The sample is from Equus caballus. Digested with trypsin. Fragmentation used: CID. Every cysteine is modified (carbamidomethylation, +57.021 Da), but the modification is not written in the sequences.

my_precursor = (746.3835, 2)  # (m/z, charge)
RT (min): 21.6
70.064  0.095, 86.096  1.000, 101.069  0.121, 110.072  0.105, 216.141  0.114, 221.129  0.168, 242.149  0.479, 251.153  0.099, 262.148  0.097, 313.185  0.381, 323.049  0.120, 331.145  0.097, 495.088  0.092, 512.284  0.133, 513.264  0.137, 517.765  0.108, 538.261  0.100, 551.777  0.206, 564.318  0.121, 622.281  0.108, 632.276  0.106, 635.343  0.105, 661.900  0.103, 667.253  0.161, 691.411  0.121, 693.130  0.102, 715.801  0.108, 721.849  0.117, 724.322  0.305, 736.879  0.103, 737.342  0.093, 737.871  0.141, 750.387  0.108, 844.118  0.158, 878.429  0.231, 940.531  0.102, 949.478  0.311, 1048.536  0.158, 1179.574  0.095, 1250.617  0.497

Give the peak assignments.
564.32 -> y4 | 635.34 -> y5 +A | 878.43 -> y7 +EN | 949.48 -> y8 +A | 1048.54 -> y9 +V | 1179.57 -> y10 +M | 1250.62 -> y11 +A | 242.15 -> b2 +IQ | 313.19 -> b3 +A | 737.87 -> prec-NH3^2+ | 86.10 -> imm. L/I | 101.07 -> imm. Q

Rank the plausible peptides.
  IQAMVAENAELFR	confident, 99%

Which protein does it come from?
Dynein axonemal heavy chain 17 (DNAH17, A0A9L0S2Z6), residues 837 to 849.

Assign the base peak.
The identity of the m/z 86.096 peak is imm. L/I: the immonium ion of leucine or isoleucine.

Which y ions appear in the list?
y4, y5, y7, y8, y9, y10 and y11.

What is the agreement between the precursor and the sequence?
The deviation from the calculated m/z of 746.3849 is -1.8 ppm.